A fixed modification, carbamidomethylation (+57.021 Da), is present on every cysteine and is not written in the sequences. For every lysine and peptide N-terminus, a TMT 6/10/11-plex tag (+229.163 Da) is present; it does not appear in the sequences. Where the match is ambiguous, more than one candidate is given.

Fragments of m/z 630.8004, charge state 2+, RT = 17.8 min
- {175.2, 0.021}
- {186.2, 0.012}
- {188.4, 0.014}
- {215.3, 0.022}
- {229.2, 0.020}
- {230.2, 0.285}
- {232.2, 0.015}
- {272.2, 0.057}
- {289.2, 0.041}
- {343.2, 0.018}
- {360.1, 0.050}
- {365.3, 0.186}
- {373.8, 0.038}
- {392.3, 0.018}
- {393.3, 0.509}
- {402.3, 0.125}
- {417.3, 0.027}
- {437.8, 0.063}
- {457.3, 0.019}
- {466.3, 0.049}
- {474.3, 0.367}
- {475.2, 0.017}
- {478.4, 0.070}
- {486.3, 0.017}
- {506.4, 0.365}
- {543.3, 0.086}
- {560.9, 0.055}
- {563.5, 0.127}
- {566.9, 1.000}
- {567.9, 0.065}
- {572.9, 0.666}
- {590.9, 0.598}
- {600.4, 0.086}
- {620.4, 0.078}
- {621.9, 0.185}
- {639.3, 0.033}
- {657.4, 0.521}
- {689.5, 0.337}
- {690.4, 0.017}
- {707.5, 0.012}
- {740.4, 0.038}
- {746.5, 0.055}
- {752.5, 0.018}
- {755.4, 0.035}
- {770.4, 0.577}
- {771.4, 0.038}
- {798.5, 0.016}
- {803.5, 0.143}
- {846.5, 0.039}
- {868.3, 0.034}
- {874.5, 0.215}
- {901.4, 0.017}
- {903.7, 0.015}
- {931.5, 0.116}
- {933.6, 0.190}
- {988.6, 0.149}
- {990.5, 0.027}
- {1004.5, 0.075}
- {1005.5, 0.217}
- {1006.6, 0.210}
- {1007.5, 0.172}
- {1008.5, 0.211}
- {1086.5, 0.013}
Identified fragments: y1 at 175.2, y2 at 232.2, y3 at 289.2, y5 at 417.3, y6 at 474.3, y9 at 755.4, y10 at 868.3, b1 at 393.3, b2 at 506.4, b3 at 563.5, b4 at 620.4, y2-NH3 at 215.3, y7-H3PO4 at 543.3, y8-H3PO4 at 600.4, y9-H3PO4 at 657.4, y10-H3PO4 at 770.4, b5-H3PO4 at 689.5, b6-H3PO4 at 746.5, b7-H3PO4 at 803.5, b8-H3PO4 at 874.5, b9-H3PO4 at 931.5, b10-H3PO4 at 988.6, a1 at 365.3, a2 at 478.4, precursor-H2O^2+ at 621.9, y6 iso1 at 475.2, b5-H3PO4 iso1 at 690.4, y10-H3PO4 iso1 at 771.4
Likeliest peptide: YLGGS(+79.97)GGAGGR - secure
Modified residues: phosphorylation on S5
Molecular formula: C47[13C]4H83N15[15N]O19P
Calculated monoisotopic mass: 1259.5863 Da
Error: -0.0 ppm
Explained intensity: 50%
Cleavages seen: 9 of 10
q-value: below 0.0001

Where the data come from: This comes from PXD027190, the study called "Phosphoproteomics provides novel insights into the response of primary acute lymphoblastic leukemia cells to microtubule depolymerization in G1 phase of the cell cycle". The sample derives from Homo sapiens. Experimental condition: strain: ALL-5 primary acute lymphoblastic leukemia cells; material: cells (G1 phase, elutriated); health: acute lymphoblastic leukemia; medium: Iscove's Modified Dulbecco's Medium with supplements; extract: phosphopeptide enriched (TiO2 and Fe-NTA). Protease used: trypsin. The instrument in this experiment was Orbitrap Fusion Lumos. The fragment scans are low resolution (about ±0.5 m/z).